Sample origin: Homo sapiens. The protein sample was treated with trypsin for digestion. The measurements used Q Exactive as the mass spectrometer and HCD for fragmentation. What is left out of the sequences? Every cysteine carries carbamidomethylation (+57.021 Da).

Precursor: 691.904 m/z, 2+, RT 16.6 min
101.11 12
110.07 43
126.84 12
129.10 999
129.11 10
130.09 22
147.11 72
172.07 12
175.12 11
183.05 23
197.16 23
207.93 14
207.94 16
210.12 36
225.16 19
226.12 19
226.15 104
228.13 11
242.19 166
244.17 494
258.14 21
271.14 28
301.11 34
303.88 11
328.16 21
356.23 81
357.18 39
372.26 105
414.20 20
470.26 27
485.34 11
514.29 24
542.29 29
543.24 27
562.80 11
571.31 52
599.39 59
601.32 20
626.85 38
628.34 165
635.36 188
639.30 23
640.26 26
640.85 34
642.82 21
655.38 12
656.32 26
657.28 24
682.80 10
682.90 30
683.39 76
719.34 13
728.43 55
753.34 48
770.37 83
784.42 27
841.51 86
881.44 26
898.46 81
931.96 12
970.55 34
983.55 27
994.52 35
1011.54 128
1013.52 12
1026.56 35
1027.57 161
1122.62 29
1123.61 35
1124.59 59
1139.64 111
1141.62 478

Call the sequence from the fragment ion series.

The precursor sits at m/z 691.904 with charge 2+, so the neutral mass is 1381.793 Da.

y ions in order from the C-terminus, measured from water plus a proton (19.018):
y1 147.11: +128.09 = K
y2 244.17: +97.06 = P
y3 372.26: +128.09 = K
y4 485.34: +113.08 = L/I
y5 599.39: +114.05 = N
y6 728.43: +129.04 = E
y7 841.51: +113.08 = L/I
y8 970.55: +129.04 = E
y9 1027.57: +57.02 = G
y10 1141.62: +114.05 = N
The whole peptide (MH+) lies 241.18 above the last y ion, matching tentatively K + L/I, order unknown

b ions: N-terminus first, starting mass one proton (1.007):
b2 242.19: +241.18 = tentatively K + L/I, order unknown
b3 356.23: +114.04 = N
b? 542.29: +186.06 = tentatively W, or A + D, or E + G, order unknown
b? 655.38: +113.09 = L/I
b? 784.42: +129.04 = E
b? 898.46: +114.04 = N
b? 1011.54: +113.08 = L/I
b? 1139.64: +128.10 = K
The last b ion falls 225.15 short of MH+ minus water, which corresponds to tentatively K + P, order unknown

The steps fix (241.18 Da)NGELENLKPK, where a mass stands for residues that they leave open. Read L as L or I.

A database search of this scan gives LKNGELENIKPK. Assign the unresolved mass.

241.18 = LK (calculated 241.179)
The whole peptide comes to 1381.793 Da, against 1381.793 measured.

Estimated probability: 99%
Peak annotations: {"101.11": "immonium K", "129.10": "y(1)-18", "130.09": "y(1)-17", "147.11": "y(1)", "172.07": "int(NG)", "225.16": "b(2)-17", "226.15": "y(2)-18", "228.13": "int(NI)", "242.19": "b(2)", "244.17": "y(2)", "301.11": "int(NGE)", "356.23": "b(3)", "357.18": "int(LEN)", "372.26": "y(3)", "414.20": "int(NGEL)", "470.26": "int(LENI)", "485.34": "y(4)", "514.29": "y(9)^2", "542.29": "b(5)", "562.80": "y(10)-17^2", "571.31": "y(10)^2", "599.39": "y(5)", "626.85": "y(11)-17^2", "635.36": "y(11)^2", "655.38": "b(6)", "682.90": "p-18^2", "683.39": "p-17^2", "728.43": "y(6)", "784.42": "b(7)", "841.51": "y(7)", "881.44": "b(8)-17", "898.46": "b(8)", "970.55": "y(8)", "983.55": "a(9)", "994.52": "b(9)-17", "1011.54": "b(9)", "1027.57": "y(9)", "1122.62": "b(10)-17", "1123.61": "y(10)-18", "1124.59": "y(10)-17", "1139.64": "b(10)", "1141.62": "y(10)"}